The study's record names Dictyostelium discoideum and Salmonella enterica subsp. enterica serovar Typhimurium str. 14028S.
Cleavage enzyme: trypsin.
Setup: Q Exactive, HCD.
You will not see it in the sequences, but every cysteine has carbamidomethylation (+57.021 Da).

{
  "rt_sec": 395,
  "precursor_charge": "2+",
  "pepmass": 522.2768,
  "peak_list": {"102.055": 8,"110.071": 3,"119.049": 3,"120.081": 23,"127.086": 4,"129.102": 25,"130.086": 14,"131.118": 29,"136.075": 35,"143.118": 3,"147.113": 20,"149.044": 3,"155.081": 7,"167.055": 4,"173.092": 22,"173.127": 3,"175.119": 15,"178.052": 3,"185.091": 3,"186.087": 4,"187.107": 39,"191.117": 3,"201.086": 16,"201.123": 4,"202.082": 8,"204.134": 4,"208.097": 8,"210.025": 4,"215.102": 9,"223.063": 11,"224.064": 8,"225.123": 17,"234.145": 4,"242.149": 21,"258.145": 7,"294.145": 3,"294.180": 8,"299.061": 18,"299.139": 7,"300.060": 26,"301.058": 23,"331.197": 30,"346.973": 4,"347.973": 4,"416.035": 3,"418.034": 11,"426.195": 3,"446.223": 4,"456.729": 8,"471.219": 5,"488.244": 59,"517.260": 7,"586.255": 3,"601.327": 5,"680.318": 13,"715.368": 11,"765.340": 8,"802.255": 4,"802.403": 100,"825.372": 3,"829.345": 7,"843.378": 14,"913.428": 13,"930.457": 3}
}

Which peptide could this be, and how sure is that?
LQSNIPSER (prob. 99%)

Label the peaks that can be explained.
y1 = 175.12 | y4 = 488.24 | y5 = 601.33 | y6 = 715.37 | y7 = 802.40 | y8 = 930.46 | b2 = 242.15 | y4-NH3 = 471.22 | y8-NH3 = 913.43 | y8-H2O++ = 456.73 | b2-NH3 = 225.12 | b4-NH3 = 426.20 | immonium E = 102.06
Further peaks fit a co-eluting peptide: AEYYADPSK (2+), giving y1 = 147.11 | b2 = 201.09 | y2 = 234.15 | y3 = 331.20 | y4 = 446.22 | y5 = 517.26 | y6 = 680.32